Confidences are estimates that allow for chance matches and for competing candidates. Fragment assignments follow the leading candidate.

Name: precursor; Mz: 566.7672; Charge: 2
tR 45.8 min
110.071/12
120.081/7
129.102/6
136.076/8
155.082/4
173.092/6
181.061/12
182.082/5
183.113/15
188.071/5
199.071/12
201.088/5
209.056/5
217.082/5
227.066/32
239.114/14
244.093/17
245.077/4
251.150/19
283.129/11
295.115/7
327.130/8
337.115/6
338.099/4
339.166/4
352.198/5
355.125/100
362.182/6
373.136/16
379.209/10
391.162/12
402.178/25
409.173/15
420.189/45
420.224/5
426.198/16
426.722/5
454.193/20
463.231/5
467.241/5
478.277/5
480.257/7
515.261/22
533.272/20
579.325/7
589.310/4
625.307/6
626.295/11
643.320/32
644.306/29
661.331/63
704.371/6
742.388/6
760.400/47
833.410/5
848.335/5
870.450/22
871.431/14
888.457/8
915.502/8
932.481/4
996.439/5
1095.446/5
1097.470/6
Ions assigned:
imm. H: 110.071
imm. Y: 136.076
y1: 182.082
a2: 217.082
b2-H2O: 227.066
HT internal: 239.114
DQ internal: 244.093
b2: 245.077
IH internal: 251.150
y2: 283.129
IHT internal: 352.198
b3-H2O: 355.125
b3: 373.136
QIH internal: 379.209
y3-H2O: 402.178
y3: 420.189
b4-H2O: 454.193
VQIH internal: 478.277
QIHT internal: 480.257
y4-H2O: 515.261
y4: 533.272
y5-H2O: 643.320
y5-NH3: 644.306
y5: 661.331
y6-H2O: 742.388
y6: 760.400
y7-H2O: 870.450
y7-NH3: 871.431
y7: 888.457
Match: EDQVQIHTY [99%]
Monoisotopic mass: 1131.5197 Da; Mass error: +0.2 ppm; Share of listed intensity explained: 72%; Cleavages seen: 7 of 8; Protein match: Peptidyl-prolyl cis-trans isomerase FKBP9 (FKBP9, O95302); Position in protein: 145-153; Neutral mass: 1131.520 Da; Stretches of unproven order: E1-D2

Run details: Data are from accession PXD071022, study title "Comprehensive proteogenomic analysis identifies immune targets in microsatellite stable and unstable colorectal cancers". In terms of species, the sample is from Homo sapiens. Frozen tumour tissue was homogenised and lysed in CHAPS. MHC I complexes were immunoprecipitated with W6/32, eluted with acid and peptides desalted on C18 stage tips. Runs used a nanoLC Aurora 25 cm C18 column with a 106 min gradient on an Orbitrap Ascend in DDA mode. Recorded for this sample: material: primary tumor tissue (sigmoid colon); clinical group: colon adenocarcinoma; extract: HLA class I peptides (W6/32 immunoprecipitation). Peptides analyzed as is, no protease digest. Instrument used: Orbitrap Ascend.